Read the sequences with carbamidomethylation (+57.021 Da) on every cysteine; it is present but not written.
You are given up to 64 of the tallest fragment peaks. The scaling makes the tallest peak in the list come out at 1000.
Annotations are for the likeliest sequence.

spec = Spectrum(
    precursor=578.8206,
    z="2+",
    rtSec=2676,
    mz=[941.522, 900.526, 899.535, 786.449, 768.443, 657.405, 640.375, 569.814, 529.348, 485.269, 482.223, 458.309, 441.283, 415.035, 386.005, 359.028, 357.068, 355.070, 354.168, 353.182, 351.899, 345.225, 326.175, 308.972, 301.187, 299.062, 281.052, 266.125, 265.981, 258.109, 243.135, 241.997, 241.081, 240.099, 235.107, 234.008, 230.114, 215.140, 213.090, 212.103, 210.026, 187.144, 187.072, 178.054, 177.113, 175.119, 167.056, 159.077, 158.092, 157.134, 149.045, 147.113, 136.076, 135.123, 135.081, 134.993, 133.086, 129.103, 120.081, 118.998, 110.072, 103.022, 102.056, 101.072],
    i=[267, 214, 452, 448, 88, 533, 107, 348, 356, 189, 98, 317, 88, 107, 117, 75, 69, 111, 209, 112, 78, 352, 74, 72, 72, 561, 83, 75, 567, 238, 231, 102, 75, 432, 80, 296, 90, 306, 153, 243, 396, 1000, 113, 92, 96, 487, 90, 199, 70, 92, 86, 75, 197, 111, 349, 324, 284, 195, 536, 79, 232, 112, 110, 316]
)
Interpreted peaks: a1+ at 101.072, Imm-E at 102.056, y1-NH3+ at 158.092, y1+ at 175.119, a2+ at 230.114, b2-H2O+ at 240.099, b2-NH3+ at 241.081, b2+ at 258.109, y3+ at 345.225, b3-H2O+ at 353.182, b3-NH3+ at 354.168, y4-NH3+ at 441.283, y4+ at 458.309, b4-H2O+ at 482.223, y5+ at 529.348, prec-H2O++ at 569.814, y6-NH3+ at 640.375, y6+ at 657.405, y7-H2O+ at 768.443, y7+ at 786.449, y8+ at 899.535
Sequence: QELEQALGIR [0.99]
Mods: none
Monoisotopic mass: 1155.6248 Da
Matched intensity: 38%
Backbone bonds with an ion: 7 of 9
Taxon: Mus musculus
Precursor neutral mass: 1155.627 Da
Order not shown by the fragments: Q1-E2, G8-I9

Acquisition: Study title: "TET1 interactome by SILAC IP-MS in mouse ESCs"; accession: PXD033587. The specimen is from Mus musculus. Experimental condition: material: embryonic stem cells; silac mix: Tet1 FLAG IP (light) vs empty vector IP (heavy). Cleavage enzyme: trypsin. Data were collected with HCD fragmentation on LTQ Orbitrap Velos.